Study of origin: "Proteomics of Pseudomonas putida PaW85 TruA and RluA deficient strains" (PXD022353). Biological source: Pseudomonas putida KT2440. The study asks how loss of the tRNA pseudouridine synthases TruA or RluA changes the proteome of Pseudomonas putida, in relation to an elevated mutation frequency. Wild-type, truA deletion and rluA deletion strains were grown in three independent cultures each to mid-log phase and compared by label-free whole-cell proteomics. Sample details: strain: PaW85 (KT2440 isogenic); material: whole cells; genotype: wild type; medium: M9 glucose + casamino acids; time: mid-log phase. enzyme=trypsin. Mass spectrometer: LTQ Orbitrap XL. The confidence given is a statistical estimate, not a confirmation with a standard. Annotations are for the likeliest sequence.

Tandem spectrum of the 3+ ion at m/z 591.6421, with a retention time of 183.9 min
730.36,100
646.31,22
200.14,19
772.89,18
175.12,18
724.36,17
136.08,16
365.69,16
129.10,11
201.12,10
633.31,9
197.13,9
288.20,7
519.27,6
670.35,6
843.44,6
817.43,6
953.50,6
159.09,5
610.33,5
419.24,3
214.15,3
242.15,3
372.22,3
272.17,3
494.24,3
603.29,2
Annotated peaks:
  175.12 y(1)
  519.27 y(4)
  633.31 y(5)
  730.36 y(6)
  365.69 y(6)^2+
  843.44 y(7)
  242.15 b(2)
  953.50 y(8)-H2O
  610.33 b(5)-H2O
  214.15 a(2)
  201.12 int(TV)
  159.09 immonium W
ID: QIWTVSSQLPNWSAR, 90%
Modifications: none
Monoisotopic mass: 1771.9006 Da
Share of listed intensity explained: 57%
Cleavages seen: 6 of 14
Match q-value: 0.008
Species: Pseudomonas putida
Order taken from the database: Q1-I2, W3-Q8, W12-A14